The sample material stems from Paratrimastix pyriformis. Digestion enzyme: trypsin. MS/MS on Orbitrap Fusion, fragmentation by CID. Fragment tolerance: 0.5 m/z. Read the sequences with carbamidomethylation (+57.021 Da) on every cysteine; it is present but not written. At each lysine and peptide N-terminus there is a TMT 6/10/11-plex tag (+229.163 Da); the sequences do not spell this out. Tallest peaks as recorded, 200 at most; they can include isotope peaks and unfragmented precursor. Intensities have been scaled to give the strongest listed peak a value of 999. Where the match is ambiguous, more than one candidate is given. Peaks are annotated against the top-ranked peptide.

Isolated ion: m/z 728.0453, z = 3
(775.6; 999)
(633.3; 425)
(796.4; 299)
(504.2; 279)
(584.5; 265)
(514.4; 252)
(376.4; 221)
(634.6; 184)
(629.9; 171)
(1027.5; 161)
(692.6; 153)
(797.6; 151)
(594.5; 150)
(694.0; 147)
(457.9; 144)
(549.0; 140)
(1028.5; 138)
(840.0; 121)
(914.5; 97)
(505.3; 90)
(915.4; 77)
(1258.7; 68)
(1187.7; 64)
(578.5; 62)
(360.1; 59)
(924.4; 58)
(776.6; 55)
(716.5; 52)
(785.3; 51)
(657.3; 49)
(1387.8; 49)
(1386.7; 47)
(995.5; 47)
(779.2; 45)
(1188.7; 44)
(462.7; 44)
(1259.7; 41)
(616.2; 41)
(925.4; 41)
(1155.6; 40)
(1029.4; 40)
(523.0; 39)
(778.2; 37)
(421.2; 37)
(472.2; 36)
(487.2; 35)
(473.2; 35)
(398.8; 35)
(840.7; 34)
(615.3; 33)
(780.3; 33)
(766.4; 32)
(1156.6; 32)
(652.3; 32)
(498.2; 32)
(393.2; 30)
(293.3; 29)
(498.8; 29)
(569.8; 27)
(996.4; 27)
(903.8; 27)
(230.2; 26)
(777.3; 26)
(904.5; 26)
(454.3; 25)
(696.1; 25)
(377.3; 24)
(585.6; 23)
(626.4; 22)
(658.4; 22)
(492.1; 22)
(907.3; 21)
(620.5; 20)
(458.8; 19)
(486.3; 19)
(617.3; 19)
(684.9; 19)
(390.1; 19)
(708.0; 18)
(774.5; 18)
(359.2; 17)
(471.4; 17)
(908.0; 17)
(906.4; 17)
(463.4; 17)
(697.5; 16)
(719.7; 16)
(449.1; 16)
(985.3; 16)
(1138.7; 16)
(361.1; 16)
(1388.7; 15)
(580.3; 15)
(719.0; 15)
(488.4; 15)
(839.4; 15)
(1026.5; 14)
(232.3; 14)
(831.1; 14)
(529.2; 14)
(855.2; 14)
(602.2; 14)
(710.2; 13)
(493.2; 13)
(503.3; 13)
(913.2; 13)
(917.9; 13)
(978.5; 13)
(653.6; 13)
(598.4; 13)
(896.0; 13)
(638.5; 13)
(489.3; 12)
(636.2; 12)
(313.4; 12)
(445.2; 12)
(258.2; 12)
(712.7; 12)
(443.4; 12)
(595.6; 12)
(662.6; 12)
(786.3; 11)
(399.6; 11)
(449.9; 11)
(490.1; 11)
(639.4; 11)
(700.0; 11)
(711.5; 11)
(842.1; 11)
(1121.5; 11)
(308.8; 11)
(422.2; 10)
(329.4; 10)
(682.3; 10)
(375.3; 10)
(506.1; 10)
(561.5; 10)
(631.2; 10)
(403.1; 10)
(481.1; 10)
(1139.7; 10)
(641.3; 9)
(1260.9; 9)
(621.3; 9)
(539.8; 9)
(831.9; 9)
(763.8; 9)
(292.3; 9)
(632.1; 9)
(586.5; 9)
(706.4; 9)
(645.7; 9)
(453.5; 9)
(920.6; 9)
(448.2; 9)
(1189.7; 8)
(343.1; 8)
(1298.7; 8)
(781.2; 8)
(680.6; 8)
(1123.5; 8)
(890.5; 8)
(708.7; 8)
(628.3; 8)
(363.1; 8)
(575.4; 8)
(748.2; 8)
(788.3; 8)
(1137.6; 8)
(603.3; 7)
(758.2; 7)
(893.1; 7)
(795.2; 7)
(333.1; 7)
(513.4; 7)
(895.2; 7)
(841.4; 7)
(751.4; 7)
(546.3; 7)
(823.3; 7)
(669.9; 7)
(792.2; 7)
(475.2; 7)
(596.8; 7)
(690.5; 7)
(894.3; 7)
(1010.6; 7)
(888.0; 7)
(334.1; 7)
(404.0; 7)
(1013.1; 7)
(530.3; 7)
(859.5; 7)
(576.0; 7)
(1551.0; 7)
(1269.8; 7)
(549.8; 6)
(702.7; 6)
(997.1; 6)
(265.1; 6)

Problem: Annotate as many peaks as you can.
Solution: 775.6 -> b11(2+), 633.3 -> y3, 796.4 -> y4, 504.2 -> y2, 514.4 -> b7(2+), 376.4 -> y1, 634.6 -> y8(2+), 629.9 -> b9(2+), 1027.5 -> b7, 594.5 -> b8(2+), 694.0 -> b10(2+), 457.9 -> b6(2+), 840.0 -> b12(2+), 914.5 -> b6, 505.3 -> y2 13C, 1258.7 -> b9, 1187.7 -> b8, 578.5 -> y7(2+), 924.4 -> y5, 785.3 -> b5, 657.3 -> b4, 1387.8 -> b10 13C, 1386.7 -> b10, 995.5 -> y6, 1188.7 -> b8 13C, 462.7 -> y5(2+), 1259.7 -> b9 13C, 925.4 -> y5 13C, 1155.6 -> y7, 472.2 -> b2, 398.8 -> y4(2+), 615.3 -> y3-H2O, 1156.6 -> y7 13C, 996.4 -> y6 13C, 454.3 -> b2-H2O, 377.3 -> y1 13C, 658.4 -> b4 13C, 786.3 -> b5 13C

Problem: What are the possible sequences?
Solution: ELGQQELCAQYEQK
How sure: 99%
Next best: none close

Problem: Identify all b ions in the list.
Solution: b2, b4, b5, b6, b7, b8, b9, b10, b11 and b12.

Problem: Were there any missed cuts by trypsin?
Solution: The peptide contains none.

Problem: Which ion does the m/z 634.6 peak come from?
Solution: What appears at m/z 634.6 is y8(2+), namely the last 8 residues (LCAQYEQK), charge 2+.